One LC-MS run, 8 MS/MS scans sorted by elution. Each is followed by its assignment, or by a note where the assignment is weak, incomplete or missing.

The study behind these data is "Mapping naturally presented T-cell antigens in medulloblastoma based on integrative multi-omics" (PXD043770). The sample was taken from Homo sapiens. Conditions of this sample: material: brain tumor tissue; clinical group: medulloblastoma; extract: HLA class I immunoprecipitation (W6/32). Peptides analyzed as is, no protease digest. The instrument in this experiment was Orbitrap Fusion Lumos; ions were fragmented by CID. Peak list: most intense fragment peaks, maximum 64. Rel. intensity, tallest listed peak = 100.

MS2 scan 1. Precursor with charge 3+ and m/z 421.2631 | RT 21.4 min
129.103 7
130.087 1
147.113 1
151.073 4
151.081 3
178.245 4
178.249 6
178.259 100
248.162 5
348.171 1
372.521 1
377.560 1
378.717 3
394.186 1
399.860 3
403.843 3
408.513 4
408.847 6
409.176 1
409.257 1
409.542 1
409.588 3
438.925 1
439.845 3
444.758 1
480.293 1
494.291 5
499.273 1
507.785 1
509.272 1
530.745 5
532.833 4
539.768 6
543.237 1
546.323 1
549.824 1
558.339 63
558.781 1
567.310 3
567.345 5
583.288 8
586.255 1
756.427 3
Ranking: unidentified

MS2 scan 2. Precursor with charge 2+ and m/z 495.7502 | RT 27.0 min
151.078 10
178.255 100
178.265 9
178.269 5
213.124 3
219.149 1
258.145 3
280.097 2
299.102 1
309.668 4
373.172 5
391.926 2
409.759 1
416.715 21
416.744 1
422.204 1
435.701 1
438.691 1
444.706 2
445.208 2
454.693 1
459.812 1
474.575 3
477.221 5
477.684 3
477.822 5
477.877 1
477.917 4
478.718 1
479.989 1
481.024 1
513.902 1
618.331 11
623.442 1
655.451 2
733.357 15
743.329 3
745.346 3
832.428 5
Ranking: {"SAVDPVQM[Oxidation]K": "85%"}
Formula: C41H71N11O15S | Calculated monoisotopic mass: 989.4852 Da | Matched intensity: 27% | Bonds covered: 4 of 8 | Source protein: ATP-dependent zinc metalloprotease YME1L1 (YME1L1, Q96TA2) | Protein positions: 326-334 | Residues the ladder does not order: S1-A2, P5-V6, Q7-K9
Fragment ions: 416.715 y7++, 733.357 y6+, 618.331 y5+, 373.172 b4+, 832.428 y7+, 309.668 y5++, 258.145 b3+, 422.204 y3+

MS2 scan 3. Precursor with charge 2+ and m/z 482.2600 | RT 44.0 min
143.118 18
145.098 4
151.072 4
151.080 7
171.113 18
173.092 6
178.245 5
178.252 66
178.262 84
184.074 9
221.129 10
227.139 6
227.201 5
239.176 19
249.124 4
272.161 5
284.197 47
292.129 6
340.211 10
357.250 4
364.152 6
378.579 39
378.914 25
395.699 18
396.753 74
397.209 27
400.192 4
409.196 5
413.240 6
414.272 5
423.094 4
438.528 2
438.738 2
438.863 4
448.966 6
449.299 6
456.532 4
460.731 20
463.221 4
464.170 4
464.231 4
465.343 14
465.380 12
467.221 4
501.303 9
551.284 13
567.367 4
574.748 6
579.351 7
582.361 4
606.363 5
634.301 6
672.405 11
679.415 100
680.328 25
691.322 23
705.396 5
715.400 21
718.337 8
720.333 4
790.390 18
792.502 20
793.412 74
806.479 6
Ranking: {"AVLEADFAK": "45%"}
Fragment ions: 793.412 y7+, 284.197 b3+, 397.209 y7++, 680.328 y6+, 171.113 b2+, 143.118 a2+, 551.284 y5+, 413.240 b4+, 463.221 y4-NH3+

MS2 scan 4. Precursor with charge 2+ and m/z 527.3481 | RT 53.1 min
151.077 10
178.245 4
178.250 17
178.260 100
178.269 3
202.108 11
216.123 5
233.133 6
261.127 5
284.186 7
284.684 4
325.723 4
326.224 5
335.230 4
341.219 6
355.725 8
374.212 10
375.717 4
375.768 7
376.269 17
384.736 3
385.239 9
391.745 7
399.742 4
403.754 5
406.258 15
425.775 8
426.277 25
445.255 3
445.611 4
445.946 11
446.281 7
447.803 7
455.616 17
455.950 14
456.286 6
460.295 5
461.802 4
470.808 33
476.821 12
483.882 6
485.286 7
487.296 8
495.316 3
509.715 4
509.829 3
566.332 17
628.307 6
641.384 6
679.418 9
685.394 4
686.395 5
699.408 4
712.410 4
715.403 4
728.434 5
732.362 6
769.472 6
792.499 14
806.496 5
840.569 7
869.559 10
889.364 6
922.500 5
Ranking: {"GRIVQVLRL": "25%", "KRKRRPRG": "15%"}
The evidence is split between these peptides.
Fragment ions (first sequence): 426.277 b4+, 355.725 y6-NH3++, 840.569 y7+, 461.802 b8++

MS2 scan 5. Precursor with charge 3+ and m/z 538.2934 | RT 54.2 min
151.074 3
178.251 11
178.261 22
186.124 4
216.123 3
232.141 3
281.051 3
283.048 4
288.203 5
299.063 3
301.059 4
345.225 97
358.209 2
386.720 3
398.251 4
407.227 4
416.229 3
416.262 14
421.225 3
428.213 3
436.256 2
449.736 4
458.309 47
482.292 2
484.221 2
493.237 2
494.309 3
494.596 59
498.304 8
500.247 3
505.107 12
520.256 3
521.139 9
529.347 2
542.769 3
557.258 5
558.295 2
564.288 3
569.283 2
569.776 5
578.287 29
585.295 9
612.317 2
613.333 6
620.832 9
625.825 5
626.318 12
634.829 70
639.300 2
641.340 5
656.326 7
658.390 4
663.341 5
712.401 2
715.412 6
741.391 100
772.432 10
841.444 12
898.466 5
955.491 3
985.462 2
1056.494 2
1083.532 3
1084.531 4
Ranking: {"GKVNVDEVGGEALGRL": "90%"}
Formula: C68H117N21O24 | Calculated monoisotopic mass: 1611.8580 Da | Matched intensity: 69% | Bonds covered: 12 of 15 | Residues the ladder does not order: G1-K2, V3-V5
Fragment ions: 741.391 b15++, 345.225 y3+, 634.829 b13++, 458.309 y4+, 578.287 b12++, 841.444 b8+, 626.318 b13-NH3++, 772.432 y8+, 498.304 b5+, 656.326 y13-NH3++, 613.333 b6+, 715.412 y7+, 625.825 b13-H2O++, 569.776 b12-NH3++, 663.341 b14++, 898.466 b9+, 288.203 y2+, 658.390 y6+, 1084.531 b11+, 398.251 int(ALGR), 186.124 b2+, 449.736 b9++, 421.225 b8++, 386.720 y8++, 542.769 b11++, 428.213 int(VNVD), 955.491 b10+, 436.256 y9++, 358.209 y7++, 529.347 y5+, 569.283 b12-H2O++, 558.295 y11++

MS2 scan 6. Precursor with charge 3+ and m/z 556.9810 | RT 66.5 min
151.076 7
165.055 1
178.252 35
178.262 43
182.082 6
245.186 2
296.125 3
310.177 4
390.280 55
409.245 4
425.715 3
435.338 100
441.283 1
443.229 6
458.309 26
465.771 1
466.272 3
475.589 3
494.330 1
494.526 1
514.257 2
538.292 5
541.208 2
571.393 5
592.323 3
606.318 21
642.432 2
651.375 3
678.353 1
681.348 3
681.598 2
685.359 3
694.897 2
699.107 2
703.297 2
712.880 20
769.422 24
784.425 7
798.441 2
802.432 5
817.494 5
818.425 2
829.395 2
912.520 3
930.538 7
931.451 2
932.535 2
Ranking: {"KVNVDEVGGEALGRLL": "99%"}
Formula: C72H125N21O24 | Calculated monoisotopic mass: 1667.9206 Da | Matched intensity: 26% | Bonds covered: 8 of 15 | Source protein: Hemoglobin subunit beta (HBB, P68871) | Protein positions: 18-33 | Residues the ladder does not order: K1-V4, D5-E6, G8-E10, G13-R14
Fragment ions: 458.309 y4+, 769.422 b15++, 606.318 b12++, 712.880 b14++, 784.425 b7+, 571.393 y5+, 685.359 b6+, 514.257 b10++, 245.186 y2+, 642.432 y6+, 441.283 b4+
Likely interfering peptide: EAIFLEVKY, charge 2, m/z 556.31; its peaks: 182.082 y1+, 310.177 y2+, 409.245 y3+, 538.292 y4+, 651.375 y5+, 798.441 y6+, 802.432 b7+, 930.538 b8+

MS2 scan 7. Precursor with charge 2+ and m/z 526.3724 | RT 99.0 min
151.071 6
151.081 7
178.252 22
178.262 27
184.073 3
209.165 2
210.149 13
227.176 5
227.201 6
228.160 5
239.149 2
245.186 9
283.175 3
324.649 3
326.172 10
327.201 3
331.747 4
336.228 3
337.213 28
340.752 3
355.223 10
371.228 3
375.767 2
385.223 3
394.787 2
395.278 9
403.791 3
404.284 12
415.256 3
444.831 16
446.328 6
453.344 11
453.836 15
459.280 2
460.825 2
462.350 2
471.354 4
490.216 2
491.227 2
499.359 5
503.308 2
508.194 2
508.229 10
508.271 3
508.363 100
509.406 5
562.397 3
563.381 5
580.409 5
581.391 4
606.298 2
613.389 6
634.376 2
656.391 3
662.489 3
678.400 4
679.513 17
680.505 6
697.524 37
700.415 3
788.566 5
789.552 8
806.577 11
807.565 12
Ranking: no confident match

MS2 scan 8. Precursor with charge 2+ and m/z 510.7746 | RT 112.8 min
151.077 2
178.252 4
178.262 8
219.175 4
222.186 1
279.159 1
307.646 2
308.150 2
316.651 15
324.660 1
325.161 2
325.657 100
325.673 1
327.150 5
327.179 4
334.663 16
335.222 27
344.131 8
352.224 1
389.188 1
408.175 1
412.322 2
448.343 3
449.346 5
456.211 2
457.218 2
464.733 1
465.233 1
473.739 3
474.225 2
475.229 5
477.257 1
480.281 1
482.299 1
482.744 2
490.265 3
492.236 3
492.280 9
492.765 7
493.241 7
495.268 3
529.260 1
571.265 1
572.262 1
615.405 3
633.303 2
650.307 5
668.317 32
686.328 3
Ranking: unknown